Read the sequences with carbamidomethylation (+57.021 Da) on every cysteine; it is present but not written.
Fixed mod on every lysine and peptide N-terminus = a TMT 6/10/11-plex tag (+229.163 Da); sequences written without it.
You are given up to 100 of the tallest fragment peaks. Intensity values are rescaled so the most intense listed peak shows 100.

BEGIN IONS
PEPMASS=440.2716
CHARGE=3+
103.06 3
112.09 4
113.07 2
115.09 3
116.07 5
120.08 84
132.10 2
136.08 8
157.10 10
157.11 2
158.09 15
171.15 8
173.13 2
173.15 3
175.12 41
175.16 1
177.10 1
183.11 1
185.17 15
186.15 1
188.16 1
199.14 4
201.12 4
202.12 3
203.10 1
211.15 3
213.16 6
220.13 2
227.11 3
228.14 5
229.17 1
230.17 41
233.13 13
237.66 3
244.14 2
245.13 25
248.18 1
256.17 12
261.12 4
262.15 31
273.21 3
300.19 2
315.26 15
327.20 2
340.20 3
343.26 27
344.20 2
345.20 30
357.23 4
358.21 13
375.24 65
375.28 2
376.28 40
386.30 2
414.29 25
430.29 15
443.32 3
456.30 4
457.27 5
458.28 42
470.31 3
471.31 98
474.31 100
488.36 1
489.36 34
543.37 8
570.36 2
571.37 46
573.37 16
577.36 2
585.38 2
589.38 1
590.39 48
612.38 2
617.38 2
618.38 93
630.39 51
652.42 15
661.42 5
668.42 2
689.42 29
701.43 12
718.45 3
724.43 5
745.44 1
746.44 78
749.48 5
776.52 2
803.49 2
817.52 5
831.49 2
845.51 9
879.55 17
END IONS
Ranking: {"IAGFAGVVLSR": "99%"}
Molecular formula: C58[13C]4H104N15[15N]O15
Monoisotopic mass: 1317.7972 Da
Matched intensity: 74%
Bond coverage: 10 of 10
Protein match: ABC transporter substrate-binding protein (H16_A3688, Q0K5H6)
Order taken from the database: none
Fragment annotation: 175.12: y1, 262.15: y2, 375.24: y3, 474.31: y4, 237.66: y4++, 573.37: y5, 630.39: y6, 701.43: y7, 343.26: b1, 414.29: b2, 471.31: b3, 618.38: b4, 689.42: b5, 746.44: b6, 845.51: b7, 157.11: y1-H2O, 158.09: y1-NH3, 244.14: y2-H2O, 245.13: y2-NH3, 357.23: y3-H2O, 358.21: y3-NH3, 456.30: y4-H2O, 457.27: y4-NH3, 612.38: y6-H2O, 315.26: a1, 386.30: a2, 443.32: a3, 590.39: a4, 661.42: a5, 718.45: a6, 817.52: a7, 157.10: int GV, 171.15: int VV-CO, 173.13: int LS-CO, 183.11: int LS-H2O, 185.17: int VL-CO, 199.14: int VV, 201.12: int LS, 213.16: int VL, 228.14: int AGV, 256.17: int GVV, 300.19: int VLS, 327.20: int AGVV, 112.09: imm(R-NH3), 120.08: imm(F), 230.17: intact tag

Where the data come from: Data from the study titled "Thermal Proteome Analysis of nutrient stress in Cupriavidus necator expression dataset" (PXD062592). The sample was prepared from Cupriavidus necator H16. Recorded for this sample: strain: H16; material: cells. Proteins were subjected to digestion with trypsin. Instrument of acquisition: Q Exactive. Fragment m/z values are singly charged equivalents where a charge could be assigned, and as recorded otherwise.